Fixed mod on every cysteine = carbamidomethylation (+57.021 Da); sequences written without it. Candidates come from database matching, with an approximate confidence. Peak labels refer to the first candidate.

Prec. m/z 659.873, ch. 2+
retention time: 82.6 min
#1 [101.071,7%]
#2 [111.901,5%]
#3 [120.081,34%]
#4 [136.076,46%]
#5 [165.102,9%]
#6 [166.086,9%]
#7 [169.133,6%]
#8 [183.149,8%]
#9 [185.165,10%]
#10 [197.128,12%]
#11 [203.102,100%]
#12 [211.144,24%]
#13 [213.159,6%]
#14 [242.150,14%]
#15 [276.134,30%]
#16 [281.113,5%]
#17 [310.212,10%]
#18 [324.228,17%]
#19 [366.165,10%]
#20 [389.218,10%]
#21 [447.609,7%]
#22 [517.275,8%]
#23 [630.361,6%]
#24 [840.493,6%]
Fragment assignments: 203.102: y2 +PS; 366.165: y3 +Y; 276.134: b2 +FQ; 389.218: b3 +I; 517.275: b4 +Q; 630.361: b5 +I; 840.493: b7 +PL; 183.149: IP-CO internal; 211.144: IP internal; 242.150: QI internal; 324.228: IPL internal; 101.071: Q immonium; 120.081: F immonium; 136.076: Y immonium
Best candidate: FQIQIPLIYPS - 99%
Molecular formula: C65H99N13O16
Matched intensity: 80%
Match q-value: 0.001
Termini: one end was not made by the enzyme
Residues whose order the peaks leave open: F1-Q2, P6-L7, P10-S11

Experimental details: Taxonomy: Synechococcus elongatus PCC 7942 = FACHB-805. Sample details: strain: PCC 7942; material: isolated thylakoid membranes; genotype: wild type; medium: BG11; treatment: growth light (40 µmol photons m-2 s-1); time: 14 days. The proteins underwent trypsin digestion. The peptides were measured on Q Exactive.